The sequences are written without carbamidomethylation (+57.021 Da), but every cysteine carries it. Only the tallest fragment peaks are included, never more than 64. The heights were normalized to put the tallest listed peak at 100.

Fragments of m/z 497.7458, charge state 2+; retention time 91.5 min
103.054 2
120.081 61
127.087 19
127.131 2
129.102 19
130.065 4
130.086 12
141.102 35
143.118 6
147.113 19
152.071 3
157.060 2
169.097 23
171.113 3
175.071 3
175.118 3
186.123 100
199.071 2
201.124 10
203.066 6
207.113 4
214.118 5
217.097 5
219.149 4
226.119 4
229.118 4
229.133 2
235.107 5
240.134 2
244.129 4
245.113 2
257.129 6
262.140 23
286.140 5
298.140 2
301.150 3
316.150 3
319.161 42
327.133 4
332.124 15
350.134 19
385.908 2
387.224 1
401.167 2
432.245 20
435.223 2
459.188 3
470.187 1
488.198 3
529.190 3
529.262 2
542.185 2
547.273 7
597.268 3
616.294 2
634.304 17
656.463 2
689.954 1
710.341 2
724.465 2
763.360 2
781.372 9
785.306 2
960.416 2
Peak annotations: y1 at 147.113, y2 at 262.140, y3 at 319.161, y4 at 432.245, y5 at 547.273, y6 at 634.304, y7 at 781.372, b2 at 214.118, y1-H2O at 129.102, y1-NH3 at 130.086, y2-H2O at 244.129, y2-NH3 at 245.113, y3-H2O at 301.150, y5-H2O at 529.262, y6-H2O at 616.294, y7-H2O at 763.360, a2 at 186.123, int. LG-CO at 143.118, int. LG at 171.113, int. SD-CO at 175.071, int. DL-CO at 201.124, int. SD at 203.066, int. FS-CO at 207.113, int. FS-H2O at 217.097, int. DL at 229.118, int. FS at 235.107, int. DLG at 286.140, int. SDL-H2O at 298.140, int. SDL at 316.150, int. FSD-H2O at 332.124, int. FSD at 350.134, int. DLGD at 401.167, imm F at 120.081
Best hit: NVFSDLGDK, secure
Calculated monoisotopic mass: 993.4767 Da; Precursor mass error: +0.3 ppm; Matched intensity: 74%; Cleavages seen: 7 of 8; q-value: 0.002; Protein match: Uncharacterized protein (MGAL_10B053530, A0A8B6F1E0); Residues: 38-46; Species: Mytilus galloprovincialis; Precursor neutral mass: 993.477 Da; Order taken from the database: N1-V2

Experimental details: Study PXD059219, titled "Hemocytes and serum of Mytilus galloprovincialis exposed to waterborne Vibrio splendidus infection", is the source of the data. The sample was sourced from Mytilus galloprovincialis. Conditions of this sample: run type: fraction series; material: hemocytes; tmt mix: 5 control and 5 Vibrio splendidus infected pools; fraction: high pH fraction 1. Protease: trypsin. The instrument was LTQ Orbitrap Elite.